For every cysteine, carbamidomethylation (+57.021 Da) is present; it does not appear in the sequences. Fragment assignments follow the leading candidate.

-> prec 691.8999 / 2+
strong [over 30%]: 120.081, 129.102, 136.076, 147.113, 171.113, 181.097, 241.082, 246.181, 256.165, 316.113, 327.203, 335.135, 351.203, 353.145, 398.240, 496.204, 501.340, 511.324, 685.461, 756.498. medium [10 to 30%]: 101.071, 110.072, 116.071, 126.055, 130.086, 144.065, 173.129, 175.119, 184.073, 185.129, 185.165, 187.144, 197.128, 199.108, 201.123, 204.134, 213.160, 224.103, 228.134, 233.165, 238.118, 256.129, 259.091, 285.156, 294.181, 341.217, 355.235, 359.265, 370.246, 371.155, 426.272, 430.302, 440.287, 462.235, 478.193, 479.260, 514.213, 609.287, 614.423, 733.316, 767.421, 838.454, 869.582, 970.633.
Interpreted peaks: 116.071 (a(1)) | 129.102 (y(1)-H2O) | 130.086 (y(1)-NH3) | 144.065 (b(1)) | 147.113 (y(1)) | 238.118 (int GPT-H2O) | 241.082 (b(2)-H2O) | 246.181 (y(2)) | 256.129 (int GPT) | 256.165 (int LAA) | 259.091 (b(2)) | 316.113 (b(3)) | 327.203 (int AAIA) | 355.235 (int AALV) | 359.265 (y(3)) | 371.155 (int DGPT) | 430.302 (y(4)) | 496.204 (b(5)-H2O) | 501.340 (y(5)) | 514.213 (b(5)) | 609.287 (b(6)-H2O) | 614.423 (y(6)) | 685.461 (y(7)) | 756.498 (y(8)) | 869.582 (y(9)) | 970.633 (y(10))
Peptide call: (ac)-TDGPTLAAIAALVK (prob. 99%)
Modifications: acetylation on the N-terminus
Intensity explained: 49%
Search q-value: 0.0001
Taxon: Neurospora crassa
Residues the ladder does not order: none

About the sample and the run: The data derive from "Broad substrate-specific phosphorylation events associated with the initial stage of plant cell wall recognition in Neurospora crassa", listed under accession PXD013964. The material is from Neurospora crassa. The sample: strain: FGSC 2489; genotype: wild type; medium: Vogel's salts, pre-grown on 2% sucrose; treatment: glucomannodextrins; dose: 2 mM; time: 2 minute. For digestion, trypsin was used. Note that the instrument was Q Exactive.